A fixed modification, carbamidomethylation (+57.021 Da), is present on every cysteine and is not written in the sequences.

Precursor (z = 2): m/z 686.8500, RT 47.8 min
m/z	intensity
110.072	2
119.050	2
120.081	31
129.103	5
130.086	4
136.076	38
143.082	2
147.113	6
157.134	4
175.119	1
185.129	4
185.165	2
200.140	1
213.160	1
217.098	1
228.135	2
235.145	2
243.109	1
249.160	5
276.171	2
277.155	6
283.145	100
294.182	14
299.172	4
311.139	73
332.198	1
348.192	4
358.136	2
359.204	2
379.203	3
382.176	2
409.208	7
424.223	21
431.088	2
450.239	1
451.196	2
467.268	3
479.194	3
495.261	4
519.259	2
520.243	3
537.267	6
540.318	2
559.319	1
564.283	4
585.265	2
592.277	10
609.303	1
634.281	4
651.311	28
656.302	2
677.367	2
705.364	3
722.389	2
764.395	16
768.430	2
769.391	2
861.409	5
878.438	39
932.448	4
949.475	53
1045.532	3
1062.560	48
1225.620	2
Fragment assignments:
147.113 y1 +K
294.182 y2 +F
409.208 y3 +D
537.267 y4 +Q
651.311 y5 +N
764.395 y6 +L
878.438 y7 +N
949.475 y8 +A
1062.560 y9 +L
1225.620 y10 +Y
311.139 b2 +FY
424.223 b3 +L
495.261 b4 +A
609.303 b5 +N
722.389 b6 +L
129.103 y1-H2O
130.086 y1-NH3
276.171 y2-H2O
277.155 y2-NH3
519.259 y4-H2O
520.243 y4-NH3
634.281 y5-NH3
861.409 y7-NH3
932.448 y8-NH3
1045.532 y9-NH3
592.277 b5-NH3
705.364 b6-NH3
283.145 a2
467.268 a4
157.134 int. LA-CO
185.129 int. LA
200.140 int. NL-CO
228.135 int. NL
243.109 int. NQ
299.172 int. LAN
348.192 int. YLA
358.136 int. NQD
120.081 Imm-F
136.076 Imm-Y
Call: FYLANLNQDFK
Posterior probability: 0.99
Competing matches: nothing close
Modifications: none | Formula: C65H93N15O18 | Error: +2.3 ppm | Cleavages seen: 10 of 10 | From protein: Beta,beta-carotene 15,15'-dioxygenase (BCO1, Q9HAY6) | Species: Homo sapiens | Measured neutral mass: 1371.685 Da

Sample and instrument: Material from Homo sapiens was analysed. These are HCD spectra.